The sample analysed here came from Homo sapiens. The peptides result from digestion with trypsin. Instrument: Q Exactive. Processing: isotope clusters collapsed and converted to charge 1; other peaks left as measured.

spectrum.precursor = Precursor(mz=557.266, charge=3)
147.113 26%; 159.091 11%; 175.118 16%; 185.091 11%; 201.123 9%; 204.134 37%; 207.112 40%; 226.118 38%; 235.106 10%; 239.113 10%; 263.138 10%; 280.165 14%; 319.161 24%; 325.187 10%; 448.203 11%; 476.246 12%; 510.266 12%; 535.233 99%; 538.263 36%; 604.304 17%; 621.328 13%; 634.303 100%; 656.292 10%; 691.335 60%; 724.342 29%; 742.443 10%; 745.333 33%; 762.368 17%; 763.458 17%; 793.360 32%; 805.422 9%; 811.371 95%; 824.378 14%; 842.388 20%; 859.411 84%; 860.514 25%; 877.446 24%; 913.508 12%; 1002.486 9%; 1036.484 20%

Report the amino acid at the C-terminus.
Lysine [K].

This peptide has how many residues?
Peptide length = 15 residues.

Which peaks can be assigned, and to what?
y1 at 147.113 | y2 at 204.134 | y3 at 319.161 | y4 at 448.203 | y5 at 535.233 | y6 at 634.303 | y7 at 762.368 | y8 at 859.411 | b5 at 538.263 | b6 at 724.342 | b7 at 811.371 | b9 at 1036.484 | y7-NH3 at 745.333 | y8-NH3 at 842.388 | b7-H2O at 793.360 | a5 at 510.266 | internal SP at 185.091 | internal PQ at 226.118 | internal TH at 239.113 | internal PQV at 325.187 | internal PQVSED at 656.292 | imm. W at 159.091

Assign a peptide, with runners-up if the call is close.
GETHLWSPQVSEDGK
Chance of being right: 0.99
Alternative assignments: none

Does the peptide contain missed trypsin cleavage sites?
None present.